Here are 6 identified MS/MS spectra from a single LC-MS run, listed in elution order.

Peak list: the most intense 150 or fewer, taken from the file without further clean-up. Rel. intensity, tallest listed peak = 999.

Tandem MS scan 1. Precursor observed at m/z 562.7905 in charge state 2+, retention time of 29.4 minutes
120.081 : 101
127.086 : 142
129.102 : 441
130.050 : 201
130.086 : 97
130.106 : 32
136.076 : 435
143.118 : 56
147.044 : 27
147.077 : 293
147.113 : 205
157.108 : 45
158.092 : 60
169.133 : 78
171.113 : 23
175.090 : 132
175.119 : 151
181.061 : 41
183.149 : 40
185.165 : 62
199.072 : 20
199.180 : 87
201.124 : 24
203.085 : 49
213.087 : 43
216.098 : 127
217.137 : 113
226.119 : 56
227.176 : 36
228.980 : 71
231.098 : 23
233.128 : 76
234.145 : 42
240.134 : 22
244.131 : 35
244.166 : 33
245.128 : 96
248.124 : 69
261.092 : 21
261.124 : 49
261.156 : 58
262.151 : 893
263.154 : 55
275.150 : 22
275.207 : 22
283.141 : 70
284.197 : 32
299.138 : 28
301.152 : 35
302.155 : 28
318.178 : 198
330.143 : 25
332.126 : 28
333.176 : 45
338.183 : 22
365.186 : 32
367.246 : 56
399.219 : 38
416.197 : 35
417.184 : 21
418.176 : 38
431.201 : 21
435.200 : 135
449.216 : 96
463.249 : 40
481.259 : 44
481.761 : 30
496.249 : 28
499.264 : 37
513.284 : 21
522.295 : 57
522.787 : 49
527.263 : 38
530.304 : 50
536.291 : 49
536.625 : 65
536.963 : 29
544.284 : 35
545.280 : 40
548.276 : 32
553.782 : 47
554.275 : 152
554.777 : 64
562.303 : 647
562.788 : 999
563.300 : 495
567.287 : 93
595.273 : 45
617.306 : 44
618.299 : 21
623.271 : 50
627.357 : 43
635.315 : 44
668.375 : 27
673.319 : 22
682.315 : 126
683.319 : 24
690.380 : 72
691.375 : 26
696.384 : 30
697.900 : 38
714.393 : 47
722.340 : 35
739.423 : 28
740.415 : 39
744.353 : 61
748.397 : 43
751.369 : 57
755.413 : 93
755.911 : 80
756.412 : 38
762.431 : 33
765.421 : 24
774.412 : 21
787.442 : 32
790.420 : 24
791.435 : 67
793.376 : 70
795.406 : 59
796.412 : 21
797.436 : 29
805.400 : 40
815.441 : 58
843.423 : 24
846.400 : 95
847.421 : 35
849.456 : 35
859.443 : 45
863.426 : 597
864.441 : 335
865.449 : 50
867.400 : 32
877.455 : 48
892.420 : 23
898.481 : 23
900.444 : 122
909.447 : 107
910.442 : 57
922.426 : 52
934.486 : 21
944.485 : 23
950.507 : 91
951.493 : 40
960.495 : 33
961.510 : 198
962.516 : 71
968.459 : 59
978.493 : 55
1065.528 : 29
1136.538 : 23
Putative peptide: RYDLSLDSR
P(correct): 99%
Elemental formula: C47H77N15O17
Explained intensity: 33%
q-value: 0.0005
Fragment assignments: 136.076 Y immonium, 157.108 y1-H2O, 158.092 y1-NH3, 175.119 y1, 245.128 y2-NH3, 262.151 y2, 263.154 y2 iso1, 417.184 b3-H2O, 418.176 b3-NH3, 435.200 b3, 548.276 b4, 553.782 parent-H2O++, 554.275 parent-NH3++, 554.777 parent-NH3++ iso1, 562.788 parent++, 617.306 b5-H2O, 635.315 b5, 690.380 y6, 748.397 b6, 805.400 y7, 846.400 b7-NH3, 863.426 b7, 968.459 y8

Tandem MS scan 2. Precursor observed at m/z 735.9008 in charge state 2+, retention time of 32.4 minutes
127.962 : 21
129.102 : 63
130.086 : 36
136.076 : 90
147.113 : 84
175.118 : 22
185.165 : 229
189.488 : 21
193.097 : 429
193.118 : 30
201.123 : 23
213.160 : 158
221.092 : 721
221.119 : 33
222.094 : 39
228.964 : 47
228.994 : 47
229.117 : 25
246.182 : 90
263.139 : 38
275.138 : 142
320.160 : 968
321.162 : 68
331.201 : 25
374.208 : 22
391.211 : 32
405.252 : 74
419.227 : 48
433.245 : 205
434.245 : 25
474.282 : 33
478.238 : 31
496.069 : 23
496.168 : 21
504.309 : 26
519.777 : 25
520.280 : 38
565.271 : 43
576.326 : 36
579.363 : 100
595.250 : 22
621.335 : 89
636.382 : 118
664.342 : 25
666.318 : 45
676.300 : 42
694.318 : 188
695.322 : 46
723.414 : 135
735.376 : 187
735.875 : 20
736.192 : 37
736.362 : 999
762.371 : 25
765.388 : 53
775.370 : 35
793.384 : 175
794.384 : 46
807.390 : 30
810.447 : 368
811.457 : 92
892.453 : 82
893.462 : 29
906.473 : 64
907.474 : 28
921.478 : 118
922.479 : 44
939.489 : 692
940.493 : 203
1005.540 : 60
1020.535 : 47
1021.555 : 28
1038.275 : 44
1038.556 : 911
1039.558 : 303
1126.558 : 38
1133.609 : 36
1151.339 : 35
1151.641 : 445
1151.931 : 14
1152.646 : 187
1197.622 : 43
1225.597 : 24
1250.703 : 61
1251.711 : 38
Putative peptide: GYVIVESSGPHVVK
P(correct): 99%
Elemental formula: C67H107N17O20
Explained intensity: 69%
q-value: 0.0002
Fragment assignments: 129.102 y1-H2O, 130.086 y1-NH3, 136.076 Y immonium, 147.113 y1, 185.165 internal VI-CO, 193.097 a2, 201.123 internal VE-CO, 213.160 internal VI, 221.092 b2, 222.094 b2 iso1, 229.117 internal VE, 246.182 y2, 263.139 internal YV, 320.160 b3, 321.162 b3 iso1, 391.211 internal GPHV, 405.252 a4, 433.245 b4, 434.245 b4 iso1, 519.777 y10++, 576.326 y11++, 579.363 y5, 636.382 y6, 723.414 y7, 810.447 y8, 811.457 y8 iso1, 921.478 y9-H2O, 922.479 y9-H2O iso1, 939.489 y9, 940.493 y9 iso1, 1038.556 y10, 1039.558 y10 iso1, 1126.558 b11, 1151.641 y11, 1152.646 y11 iso1, 1250.703 y12, 1251.711 y12 iso1

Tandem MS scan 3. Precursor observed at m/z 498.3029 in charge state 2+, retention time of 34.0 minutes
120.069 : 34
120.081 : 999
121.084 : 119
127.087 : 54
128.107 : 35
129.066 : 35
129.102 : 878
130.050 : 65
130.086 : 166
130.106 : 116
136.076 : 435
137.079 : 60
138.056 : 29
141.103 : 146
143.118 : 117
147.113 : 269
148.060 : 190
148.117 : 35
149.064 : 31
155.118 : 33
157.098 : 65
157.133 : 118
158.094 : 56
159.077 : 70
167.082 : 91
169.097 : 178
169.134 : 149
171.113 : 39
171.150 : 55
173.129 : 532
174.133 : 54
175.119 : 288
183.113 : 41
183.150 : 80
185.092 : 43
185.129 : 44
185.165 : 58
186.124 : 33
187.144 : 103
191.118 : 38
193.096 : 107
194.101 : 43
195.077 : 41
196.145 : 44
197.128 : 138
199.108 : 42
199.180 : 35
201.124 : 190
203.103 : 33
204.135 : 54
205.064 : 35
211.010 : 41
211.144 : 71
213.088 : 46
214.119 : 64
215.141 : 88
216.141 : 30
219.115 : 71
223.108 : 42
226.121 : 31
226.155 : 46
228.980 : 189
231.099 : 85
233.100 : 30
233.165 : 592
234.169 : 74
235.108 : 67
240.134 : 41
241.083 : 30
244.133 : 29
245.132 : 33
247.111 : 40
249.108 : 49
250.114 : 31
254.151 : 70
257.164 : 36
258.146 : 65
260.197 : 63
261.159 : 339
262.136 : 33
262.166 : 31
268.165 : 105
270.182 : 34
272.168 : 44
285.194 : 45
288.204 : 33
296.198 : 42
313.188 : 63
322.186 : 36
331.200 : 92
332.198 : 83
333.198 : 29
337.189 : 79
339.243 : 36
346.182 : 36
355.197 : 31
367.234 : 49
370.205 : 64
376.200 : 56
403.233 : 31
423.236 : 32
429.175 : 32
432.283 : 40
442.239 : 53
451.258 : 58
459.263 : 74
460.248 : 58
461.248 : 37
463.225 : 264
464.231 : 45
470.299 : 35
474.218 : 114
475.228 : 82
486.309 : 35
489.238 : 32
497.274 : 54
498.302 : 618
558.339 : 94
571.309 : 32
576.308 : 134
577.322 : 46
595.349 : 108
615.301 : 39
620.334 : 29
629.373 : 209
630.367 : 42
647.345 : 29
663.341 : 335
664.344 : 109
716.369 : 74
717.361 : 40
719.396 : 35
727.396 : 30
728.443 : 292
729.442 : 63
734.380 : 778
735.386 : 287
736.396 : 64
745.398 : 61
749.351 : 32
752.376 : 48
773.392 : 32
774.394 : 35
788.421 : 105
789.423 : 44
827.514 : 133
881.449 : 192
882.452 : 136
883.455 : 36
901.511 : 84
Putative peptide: APVVAVIGNR
P(correct): 90%
Elemental formula: C44H78N14O12
Explained intensity: 15%
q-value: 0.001
Fragment assignments: 141.103 a2, 158.094 y1-NH3, 169.097 b2, 175.119 y1, 268.165 b3, 346.182 y3, 367.234 b4, 442.239 y4-NH3, 459.263 y4, 498.302 parent++, 558.339 y5, 629.373 y6, 728.443 y7, 729.442 y7 iso1, 827.514 y8

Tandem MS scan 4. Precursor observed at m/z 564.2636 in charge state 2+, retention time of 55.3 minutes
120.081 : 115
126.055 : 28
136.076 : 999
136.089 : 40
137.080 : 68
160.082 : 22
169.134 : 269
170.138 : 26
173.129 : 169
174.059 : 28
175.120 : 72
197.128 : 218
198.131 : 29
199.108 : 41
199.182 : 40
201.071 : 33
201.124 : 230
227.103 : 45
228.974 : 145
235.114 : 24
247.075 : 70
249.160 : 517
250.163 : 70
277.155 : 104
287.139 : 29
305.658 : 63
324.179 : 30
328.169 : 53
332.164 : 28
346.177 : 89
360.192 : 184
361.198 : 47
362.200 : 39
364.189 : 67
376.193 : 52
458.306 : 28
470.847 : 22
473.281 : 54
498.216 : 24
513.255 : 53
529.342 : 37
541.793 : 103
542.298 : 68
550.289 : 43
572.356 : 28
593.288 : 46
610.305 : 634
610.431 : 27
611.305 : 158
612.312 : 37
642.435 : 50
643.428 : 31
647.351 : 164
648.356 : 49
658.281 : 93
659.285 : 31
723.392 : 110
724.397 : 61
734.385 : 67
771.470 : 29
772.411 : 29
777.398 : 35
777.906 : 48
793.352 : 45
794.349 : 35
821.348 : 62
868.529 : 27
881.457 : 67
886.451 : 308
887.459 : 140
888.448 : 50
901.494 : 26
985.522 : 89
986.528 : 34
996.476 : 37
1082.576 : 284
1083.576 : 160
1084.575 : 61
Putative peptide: MDFSPFVER
P(correct): 90%
Elemental formula: C51H74N12O15S
Explained intensity: 9%
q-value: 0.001
Fragment assignments: 120.081 F immonium, 175.120 y1, 247.075 b2, 287.139 y2-NH3, 324.179 y5++, 647.351 y5, 648.356 y5 iso1, 734.385 y6, 881.457 y7, 996.476 y8
Likely also present: YISLMPVYLPHSGGR (3+), giving 277.155 b2, 364.189 b3, 376.193 y4, 513.255 y5, 610.305 y6, 723.392 y7, 886.451 y8, 985.522 y9, 1082.576 y10

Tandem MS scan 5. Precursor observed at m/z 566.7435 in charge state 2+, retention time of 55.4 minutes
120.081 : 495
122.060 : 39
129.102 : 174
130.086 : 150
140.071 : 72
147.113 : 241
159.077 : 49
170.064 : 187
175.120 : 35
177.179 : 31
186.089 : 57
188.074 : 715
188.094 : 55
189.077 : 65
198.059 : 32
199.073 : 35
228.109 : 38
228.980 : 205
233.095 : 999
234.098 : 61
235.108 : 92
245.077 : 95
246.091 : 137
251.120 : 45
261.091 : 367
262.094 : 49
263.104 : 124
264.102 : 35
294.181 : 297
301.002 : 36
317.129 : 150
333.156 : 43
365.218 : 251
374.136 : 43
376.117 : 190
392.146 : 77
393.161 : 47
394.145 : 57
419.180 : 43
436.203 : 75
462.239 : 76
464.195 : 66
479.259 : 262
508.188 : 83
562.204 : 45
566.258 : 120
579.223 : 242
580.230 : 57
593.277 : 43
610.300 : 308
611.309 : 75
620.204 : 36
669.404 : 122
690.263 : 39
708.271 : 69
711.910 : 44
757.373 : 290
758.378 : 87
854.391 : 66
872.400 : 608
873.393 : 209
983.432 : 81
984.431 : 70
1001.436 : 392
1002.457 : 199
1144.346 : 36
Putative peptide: MEDFMNAFK
P(correct): 99%
Elemental formula: C50H73N11O15S2
Explained intensity: 69%
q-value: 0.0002
Fragment assignments: 120.081 F immonium, 129.102 y1-H2O, 130.086 y1-NH3, 147.113 y1, 186.089 internal NA, 233.095 a2, 234.098 a2 iso1, 235.108 internal DF-CO, 245.077 internal ED, 246.091 internal MN, 261.091 b2, 262.094 b2 iso1, 263.104 internal DF, 294.181 y2, 317.129 internal MNA, 333.156 internal NAF, 365.218 y3, 374.136 internal EDF-H2O, 376.117 b3, 392.146 internal EDF, 393.161 internal FMN, 394.145 internal DFM, 462.239 y4-NH3, 464.195 internal FMNA, 479.259 y4, 508.188 internal DFMN, 593.277 y5-NH3, 610.300 y5, 611.309 y5 iso1, 757.373 y6, 758.378 y6 iso1, 854.391 y7-H2O, 872.400 y7, 983.432 y8-H2O, 984.431 y8-H2O iso1, 1001.436 y8

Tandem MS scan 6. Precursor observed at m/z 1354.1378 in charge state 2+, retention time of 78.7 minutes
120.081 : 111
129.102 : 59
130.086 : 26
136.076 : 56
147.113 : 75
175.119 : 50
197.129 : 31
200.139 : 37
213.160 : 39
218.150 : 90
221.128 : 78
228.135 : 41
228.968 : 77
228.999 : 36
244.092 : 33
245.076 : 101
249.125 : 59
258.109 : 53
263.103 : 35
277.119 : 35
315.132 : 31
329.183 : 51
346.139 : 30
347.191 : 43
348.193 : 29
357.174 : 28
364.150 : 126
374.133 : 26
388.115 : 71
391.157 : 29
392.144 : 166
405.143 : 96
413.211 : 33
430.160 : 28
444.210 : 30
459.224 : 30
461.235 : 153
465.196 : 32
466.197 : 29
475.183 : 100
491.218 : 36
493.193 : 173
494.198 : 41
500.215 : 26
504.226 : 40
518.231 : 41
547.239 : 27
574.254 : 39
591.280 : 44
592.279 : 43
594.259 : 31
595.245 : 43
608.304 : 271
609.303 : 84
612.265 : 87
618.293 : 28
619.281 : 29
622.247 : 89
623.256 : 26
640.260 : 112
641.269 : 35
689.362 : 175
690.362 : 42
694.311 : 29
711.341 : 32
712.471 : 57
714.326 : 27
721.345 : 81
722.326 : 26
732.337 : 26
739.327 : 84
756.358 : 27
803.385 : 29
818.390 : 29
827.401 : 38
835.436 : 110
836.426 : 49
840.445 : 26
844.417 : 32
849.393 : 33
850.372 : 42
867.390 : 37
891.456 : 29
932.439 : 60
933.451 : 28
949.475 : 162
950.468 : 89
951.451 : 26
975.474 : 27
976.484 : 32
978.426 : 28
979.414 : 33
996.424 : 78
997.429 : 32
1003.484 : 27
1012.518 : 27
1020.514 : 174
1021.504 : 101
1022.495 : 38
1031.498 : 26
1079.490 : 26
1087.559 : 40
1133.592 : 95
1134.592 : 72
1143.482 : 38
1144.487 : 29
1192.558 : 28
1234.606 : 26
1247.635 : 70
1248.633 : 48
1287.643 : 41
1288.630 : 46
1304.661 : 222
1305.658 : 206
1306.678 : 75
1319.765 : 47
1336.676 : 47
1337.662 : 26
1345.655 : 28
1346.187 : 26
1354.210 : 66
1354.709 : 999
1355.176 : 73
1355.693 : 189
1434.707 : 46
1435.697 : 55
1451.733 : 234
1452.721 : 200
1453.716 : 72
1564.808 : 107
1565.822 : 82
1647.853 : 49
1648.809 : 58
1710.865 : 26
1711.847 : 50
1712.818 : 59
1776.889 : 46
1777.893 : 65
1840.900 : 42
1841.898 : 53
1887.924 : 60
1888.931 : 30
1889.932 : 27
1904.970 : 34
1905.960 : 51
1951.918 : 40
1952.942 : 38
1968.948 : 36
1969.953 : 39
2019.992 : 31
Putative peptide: TFDEFVQEM(+15.99)IFGNLANNIFNEAK
P(correct): 99%
Elemental formula: C122H179N29O39S
Explained intensity: 54%
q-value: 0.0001
Fragment assignments: 120.081 F immonium, 129.102 y1-H2O, 130.086 y1-NH3, 147.113 y1, 200.139 y2-H2O, 218.150 y2, 221.128 a2, 228.135 internal VQ, 244.092 internal NE, 245.076 internal DE, 249.125 b2, 258.109 internal QE, 263.103 internal FD, 277.119 internal EF, 315.132 internal NEA, 329.183 y3-H2O, 346.139 b3-H2O, 347.191 y3, 364.150 b3, 374.133 internal FDE-H2O, 392.144 internal FDE, 405.143 internal QEM(+15.99), 444.210 y4-NH3, 461.235 y4, 465.196 a4, 475.183 b4-H2O, 491.218 internal DEFV, 493.193 b4, 494.198 b4 iso1, 518.231 internal QEM(+15.99)I, 591.280 y5-NH3, 608.304 y5, 609.303 y5 iso1, 612.265 a5, 622.247 b5-H2O, 640.260 b5, 641.269 b5 iso1, 739.327 b6, 835.436 y7, 850.372 b7-NH3, 867.390 b7, 932.439 y8-NH3, 949.475 y8, 978.426 b8-H2O, 979.414 b8-NH3, 996.424 b8, 997.429 b8 iso1, 1003.484 y9-NH3, 1020.514 y9, 1133.592 y10, 1134.592 y10 iso1, 1143.482 b9, 1144.487 b9 iso1, 1192.558 b10-CH4SO, 1247.635 y11, 1248.633 y11 iso1, 1287.643 y12-NH3, 1304.661 y12, 1305.658 y12 iso1, 1434.707 y13-NH3, 1451.733 y13, 1564.808 y14, 1565.822 y14 iso1, 1647.853 y15-CH4SO, 1711.847 y15, 1776.889 y16-CH4SO, 1777.893 y16-CH4SO iso1, 1840.900 y16, 1841.898 y16 iso1, 1951.918 y17-NH3, 1968.948 y17, 1969.953 y17 iso1

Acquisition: Sample conditions: organism: Metallosphaera javensis; material: whole cells; treatment: none (host monoculture). The peptides result from digestion with trypsin. Instrument: Orbitrap Exploris 480, HCD.